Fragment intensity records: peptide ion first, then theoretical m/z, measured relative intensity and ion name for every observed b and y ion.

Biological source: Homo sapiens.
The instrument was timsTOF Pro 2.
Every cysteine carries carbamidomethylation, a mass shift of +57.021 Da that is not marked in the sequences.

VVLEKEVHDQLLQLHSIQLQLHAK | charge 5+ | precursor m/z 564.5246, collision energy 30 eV
- 218.15,58 y2
- 234.65,89 y4++
- 312.23,44 b3
- 355.21,54 y3
- 355.22,65 y6++
- 468.29,63 y4
- 587.84,67 y10++
- 589.31,85 b10++
- 596.35,47 y5
- 644.38,64 y11++
- 645.86,100 b11++
- 698.41,44 b6
- 702.40,43 b12++
- 708.41,40 y12++
- 709.44,48 y6
- 764.95,41 y13++
- 766.43,42 b13++
- 797.48,36 b7
- 821.49,45 y14++
- 837.49,39 y7
- 885.52,59 y15++
- 891.50,35 b15++
- 934.54,46 b8
- 935.02,35 b16++
- 943.04,69 y16++
- 950.58,39 y8
- 1011.57,35 y17++
- 1037.61,63 y9
- 1049.56,47 b9
- 1112.13,51 b19++
- 1174.67,39 y10
- 1177.62,18 b10
- 1287.75,11 y11

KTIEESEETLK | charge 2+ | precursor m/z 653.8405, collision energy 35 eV
- 361.24,66 y3
- 601.32,47 b5
- 619.33,100 y5
- 706.36,83 y6
- 835.40,60 y7
- 946.44,32 b8
- 964.45,62 y8
- 1047.48,52 b9
- 1077.53,87 y9
- 1160.57,46 b10
- 1178.58,64 y10

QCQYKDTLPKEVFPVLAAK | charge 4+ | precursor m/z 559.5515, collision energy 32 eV
- 218.15,46 y2
- 289.10,68 b2
- 289.19,51 y3
- 299.70,71 y6++
- 402.27,100 y4
- 417.16,50 b3
- 462.70,65 b7++
- 501.34,34 y5
- 519.24,89 b8++
- 551.34,12 y10++
- 580.22,49 b4
- 598.39,75 y6
- 599.86,87 y11++
- 696.33,13 b11++
- 745.46,63 y7
- 745.87,70 b12++
- 819.40,52 b13++
- 823.34,42 b6
- 844.53,47 y8
- 917.46,52 b15++
- 924.39,32 b7
- 973.57,73 y9
- 1037.47,51 b8
- 1101.67,5 y10
- 1262.62,41 b10